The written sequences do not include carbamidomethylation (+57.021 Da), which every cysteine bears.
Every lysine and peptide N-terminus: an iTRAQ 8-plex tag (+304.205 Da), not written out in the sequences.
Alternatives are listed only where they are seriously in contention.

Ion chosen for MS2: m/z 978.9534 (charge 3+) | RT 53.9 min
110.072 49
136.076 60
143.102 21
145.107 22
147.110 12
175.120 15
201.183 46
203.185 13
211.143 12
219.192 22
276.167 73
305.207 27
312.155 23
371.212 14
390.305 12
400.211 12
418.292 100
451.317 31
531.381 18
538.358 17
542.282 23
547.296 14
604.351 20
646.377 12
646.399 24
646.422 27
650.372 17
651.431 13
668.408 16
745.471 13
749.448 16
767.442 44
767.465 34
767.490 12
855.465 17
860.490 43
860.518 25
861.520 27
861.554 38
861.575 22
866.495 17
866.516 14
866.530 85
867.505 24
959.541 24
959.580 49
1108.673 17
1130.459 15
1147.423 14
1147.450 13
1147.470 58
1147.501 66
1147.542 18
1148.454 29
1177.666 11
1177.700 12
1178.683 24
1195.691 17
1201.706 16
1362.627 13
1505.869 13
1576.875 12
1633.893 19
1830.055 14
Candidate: LIDVDVPVVGGHAGITILPLLSK
P(correct): 0.99
PTMs: only the fixed ones
Calculated monoisotopic mass: 2933.7779 Da
Matched intensity: 29%
Cleavages seen: 13 of 22
Observed mass: 2933.838 Da
Order taken from the database: P7-H12, I15-L18, P19-L20
Identified fragments: 110.072 -> Imm-H, 312.155 -> int. DVP, 390.305 -> a1, 418.292 -> b1, 451.317 -> y1, 531.381 -> b2, 538.358 -> y2, 547.296 -> int. PVVGGH, 646.399 -> b3, 651.431 -> y3, 745.471 -> b4, 860.490 -> b5, 861.575 -> y5, 959.580 -> b6, 1505.869 -> b12, 1576.875 -> b13, 1633.893 -> b14, 1830.055 -> b16-H2O

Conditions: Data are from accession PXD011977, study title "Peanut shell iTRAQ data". Taxon: Arachis hypogaea. Recorded for this sample: run type: fraction series; material: shell; extract: high-pH reversed-phase peptide fraction; itraq channels: mixed treatment conditions. Digestion of the proteins employed trypsin. Tandem mass spectra were obtained on TripleTOF 5600.